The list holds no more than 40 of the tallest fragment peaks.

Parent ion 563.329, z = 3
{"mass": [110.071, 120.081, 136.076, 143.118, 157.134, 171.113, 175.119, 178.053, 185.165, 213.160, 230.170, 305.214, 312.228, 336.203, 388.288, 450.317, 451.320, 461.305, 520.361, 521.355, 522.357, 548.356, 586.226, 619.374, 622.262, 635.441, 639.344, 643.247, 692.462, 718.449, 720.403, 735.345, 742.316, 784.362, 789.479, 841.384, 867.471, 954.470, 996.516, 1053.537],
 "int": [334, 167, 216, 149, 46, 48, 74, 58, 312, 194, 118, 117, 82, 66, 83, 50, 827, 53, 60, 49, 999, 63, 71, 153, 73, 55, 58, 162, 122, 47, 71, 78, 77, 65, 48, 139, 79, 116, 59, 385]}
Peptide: VLVVHDGFEGLAK[+304.2071]
Match probability: 99%
Competing matches: none close
Modifications: a TMTpro tag on K13
Chemical formula: C72[13C]7H127N17[15N]2O21
Share of listed intensity explained: 71%
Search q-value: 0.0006
From protein: ATP-dependent 6-phosphofructokinase, muscle type (Pfkm, P47857)
Location: 433-445
Observed mass: 1686.965 Da
Order not fixed by the main ion series: V1-L2, D6-G7
Fragment ions: 451.320 (y1); 522.357 (y2); 635.441 (y3); 692.462 (y4); 639.344 (y9 2+); 213.160 (b2); 312.228 (b3); 548.356 (b5); 720.403 (b7); 867.471 (b8); 996.516 (b9); 1053.537 (b10); 185.165 (a2); 520.361 (a5); 143.118 (internal-GL-CO); 171.113 (internal-GL); 336.203 (internal-VVH); 110.071 (imm H); 120.081 (imm F); 305.214 (tag ion)

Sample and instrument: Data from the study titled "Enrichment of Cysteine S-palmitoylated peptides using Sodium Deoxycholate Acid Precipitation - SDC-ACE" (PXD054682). The study covers Acyrthosiphon pisum and Mus musculus. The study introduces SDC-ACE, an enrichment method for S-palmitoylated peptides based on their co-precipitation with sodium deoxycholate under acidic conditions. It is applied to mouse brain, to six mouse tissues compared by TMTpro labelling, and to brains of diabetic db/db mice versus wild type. The sample: material: tissue membrane protein fraction (pooled TMT mix of six tissues); tmt channels: kidney, heart, brain, liver, brown adipose tissue, white adipose tissue (2 replicates each), tissue mixture; extract: SDC-ACE enriched de-palmitoylated peptides; method: TMTpro labelling, high pH RP fractionation, Orbitrap Exploris 480, HCD; fraction: high pH fraction 04. Proteins were subjected to digestion with trypsin. Fragmentation technique: HCD.